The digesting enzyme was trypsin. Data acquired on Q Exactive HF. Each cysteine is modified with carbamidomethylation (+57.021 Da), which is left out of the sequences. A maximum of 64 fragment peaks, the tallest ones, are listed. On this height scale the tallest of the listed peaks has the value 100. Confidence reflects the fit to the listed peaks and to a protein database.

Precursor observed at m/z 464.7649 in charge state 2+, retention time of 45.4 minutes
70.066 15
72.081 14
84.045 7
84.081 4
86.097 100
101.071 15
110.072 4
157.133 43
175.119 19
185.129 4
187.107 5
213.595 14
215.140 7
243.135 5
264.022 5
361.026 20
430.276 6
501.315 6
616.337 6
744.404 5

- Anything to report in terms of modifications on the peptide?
  No, there is none to report.

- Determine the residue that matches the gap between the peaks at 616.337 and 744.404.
  Peak-to-peak difference 128.067; matches glutamine (Q), residue mass 128.059.

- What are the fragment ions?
  175.119: y1 +R, 430.276: y4 +LAA, 501.315: y5 +A, 616.337: y6 +D, 744.404: y7 +Q, 185.129: b2 +AI, 157.133: a2, 84.045: imm. Q-NH3, 86.097: imm. L/I, 101.071: imm. Q

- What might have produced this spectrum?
  AIQDALAAR, probability 0.99

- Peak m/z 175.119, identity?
  It is y1 at m/z 175.119: the last residue (R), charge 1+.

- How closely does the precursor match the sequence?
  Compared with the calculated m/z (464.7642), the error amounts to +1.6 ppm.